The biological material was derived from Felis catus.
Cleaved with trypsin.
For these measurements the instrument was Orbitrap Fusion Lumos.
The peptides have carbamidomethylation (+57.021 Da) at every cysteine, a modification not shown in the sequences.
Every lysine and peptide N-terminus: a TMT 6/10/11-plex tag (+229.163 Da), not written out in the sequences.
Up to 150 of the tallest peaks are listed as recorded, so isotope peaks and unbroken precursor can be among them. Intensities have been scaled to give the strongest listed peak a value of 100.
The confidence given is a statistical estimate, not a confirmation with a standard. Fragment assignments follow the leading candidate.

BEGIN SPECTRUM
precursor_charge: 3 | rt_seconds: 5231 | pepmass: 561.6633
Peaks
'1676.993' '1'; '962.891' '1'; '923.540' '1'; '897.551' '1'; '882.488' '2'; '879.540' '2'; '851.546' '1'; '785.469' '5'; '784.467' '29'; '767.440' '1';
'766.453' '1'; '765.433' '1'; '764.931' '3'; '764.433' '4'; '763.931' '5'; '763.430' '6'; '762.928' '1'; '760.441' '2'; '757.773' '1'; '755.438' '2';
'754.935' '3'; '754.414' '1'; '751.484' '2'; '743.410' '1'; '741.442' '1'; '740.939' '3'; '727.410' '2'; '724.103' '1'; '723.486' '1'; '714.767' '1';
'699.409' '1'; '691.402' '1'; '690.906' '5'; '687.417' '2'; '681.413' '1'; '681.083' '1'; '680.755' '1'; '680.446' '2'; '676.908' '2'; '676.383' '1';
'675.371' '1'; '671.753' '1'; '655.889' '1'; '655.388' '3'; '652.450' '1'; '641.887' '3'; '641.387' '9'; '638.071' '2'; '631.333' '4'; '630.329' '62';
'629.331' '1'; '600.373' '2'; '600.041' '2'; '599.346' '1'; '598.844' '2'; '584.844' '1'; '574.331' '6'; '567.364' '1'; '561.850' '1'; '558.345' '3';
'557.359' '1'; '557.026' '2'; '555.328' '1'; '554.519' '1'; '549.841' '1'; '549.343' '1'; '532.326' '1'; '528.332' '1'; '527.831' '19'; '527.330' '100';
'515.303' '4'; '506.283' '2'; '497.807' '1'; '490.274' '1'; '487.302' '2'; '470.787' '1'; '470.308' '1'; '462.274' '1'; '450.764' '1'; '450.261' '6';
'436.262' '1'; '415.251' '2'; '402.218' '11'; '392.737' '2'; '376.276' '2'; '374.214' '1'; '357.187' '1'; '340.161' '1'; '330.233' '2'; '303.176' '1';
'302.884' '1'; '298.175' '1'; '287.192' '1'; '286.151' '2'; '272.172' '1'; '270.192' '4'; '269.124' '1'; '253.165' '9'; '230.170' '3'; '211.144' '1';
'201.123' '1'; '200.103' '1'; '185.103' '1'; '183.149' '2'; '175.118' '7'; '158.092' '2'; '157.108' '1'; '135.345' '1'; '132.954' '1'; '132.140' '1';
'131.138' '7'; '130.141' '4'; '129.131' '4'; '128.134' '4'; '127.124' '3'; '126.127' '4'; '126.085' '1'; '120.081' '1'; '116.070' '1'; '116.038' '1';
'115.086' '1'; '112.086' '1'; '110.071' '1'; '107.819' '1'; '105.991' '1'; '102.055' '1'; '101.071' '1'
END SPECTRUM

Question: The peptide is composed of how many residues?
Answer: 13 amino acid residues.

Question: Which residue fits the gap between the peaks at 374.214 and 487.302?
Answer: For a gap of 113.088, the match is leucine or isoleucine (L/I), with residue mass 113.084.

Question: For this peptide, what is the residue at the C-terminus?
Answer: That is arginine (R).

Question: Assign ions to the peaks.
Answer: 527.330 y9++, 630.329 b4, 784.467 y7, 527.831 y9++ isotope, 402.218 b2, 641.387 y11++, 175.118 y1, 131.138 tag reporter, 450.261 b6++, 574.331 y5, 690.906 b11++, 785.469 y7 isotope, 126.127 tag reporter, 631.333 b4 isotope, 129.131 tag reporter, 128.134 tag reporter, 130.141 tag reporter, 270.192 int LR, 515.303 b3, 127.124 tag reporter, 655.388 b10++, 754.935 b12++, 230.170 cleaved tag, 641.887 y11++ isotope, 392.737 y7++, 183.149 int PI-CO, 882.488 b6-NH3, 598.844 b9++, 687.417 y6, 755.438 b12++ isotope, 487.302 y4, 158.092 y1-NH3, 286.151 y2-NH3, 112.086 immonium R-NH3, 201.123 int IS, 211.144 int PI, 462.274 y8-NH3++, 767.440 y7-NH3, 743.410 b5, 470.787 y8++, 599.346 b9++ isotope, 923.540 y8-NH3, 691.402 b11++ isotope, 357.187 y3-NH3, 374.214 y3, 490.274 b7-NH3++, 528.332 y9++ 2nd isotope, 655.889 b10++ isotope, 584.844 y10++, 287.192 b1, 298.175 int PIS, 555.328 b8++, 450.764 b6++ isotope, 766.453 y7-H2O, 101.071 immonium Q, 200.103 int AQ, 303.176 y2, 157.108 y1-H2O, 132.140 tag reporter isotope

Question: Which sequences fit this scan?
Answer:
1) GDIDLRPISLAQR	high, 99%

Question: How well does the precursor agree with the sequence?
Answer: The error is +0.2 ppm, given a calculated m/z of 561.6632.

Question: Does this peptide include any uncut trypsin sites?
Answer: There are none.

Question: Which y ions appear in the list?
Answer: y1, y2, y3, y4, y5, y6, y7, y8, y9, y10 and y11.